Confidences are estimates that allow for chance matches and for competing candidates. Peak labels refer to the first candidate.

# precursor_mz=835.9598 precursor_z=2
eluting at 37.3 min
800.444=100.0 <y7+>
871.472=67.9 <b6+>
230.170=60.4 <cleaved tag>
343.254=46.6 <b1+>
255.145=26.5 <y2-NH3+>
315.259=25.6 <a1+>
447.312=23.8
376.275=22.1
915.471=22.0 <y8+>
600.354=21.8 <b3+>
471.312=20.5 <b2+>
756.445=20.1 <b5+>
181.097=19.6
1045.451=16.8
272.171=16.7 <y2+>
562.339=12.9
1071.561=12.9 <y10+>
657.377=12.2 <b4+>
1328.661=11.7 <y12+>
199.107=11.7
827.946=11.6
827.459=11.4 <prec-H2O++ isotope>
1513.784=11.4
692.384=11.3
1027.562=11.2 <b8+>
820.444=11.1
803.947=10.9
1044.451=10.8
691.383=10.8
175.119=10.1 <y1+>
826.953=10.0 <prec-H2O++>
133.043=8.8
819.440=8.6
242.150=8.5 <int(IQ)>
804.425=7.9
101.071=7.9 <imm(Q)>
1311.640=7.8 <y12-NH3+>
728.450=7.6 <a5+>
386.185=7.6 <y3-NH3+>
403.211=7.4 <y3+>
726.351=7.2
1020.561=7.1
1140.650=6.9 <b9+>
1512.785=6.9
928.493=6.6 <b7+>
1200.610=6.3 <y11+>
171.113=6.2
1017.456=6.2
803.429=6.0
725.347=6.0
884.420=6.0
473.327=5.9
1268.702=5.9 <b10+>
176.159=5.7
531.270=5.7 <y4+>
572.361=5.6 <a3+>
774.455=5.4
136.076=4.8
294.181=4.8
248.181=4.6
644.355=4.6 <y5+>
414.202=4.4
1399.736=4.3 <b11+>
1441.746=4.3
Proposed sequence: (tmt)-IQEGVN(deam)GVIQMPR (99%)
PTMs: a TMT 6/10/11-plex tag on the N-terminus and deamidation on N6; Molecular formula: C69[13C]4H124N19[15N]O22S; Mass error: +1.6 ppm; Intensity explained: 67%; Bond coverage: 12 of 12; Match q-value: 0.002; Taxon: Oceanidesulfovibrio marinus; Order taken from the database: none

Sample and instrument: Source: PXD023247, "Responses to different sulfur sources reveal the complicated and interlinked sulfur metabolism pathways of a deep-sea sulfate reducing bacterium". This sample is of Oceanidesulfovibrio marinus origin. Sample conditions: run type: fraction series; strain: CS1; material: cells. The peptides result from digestion with trypsin. Fragmentation by HCD; spectra measured on Q Exactive Plus.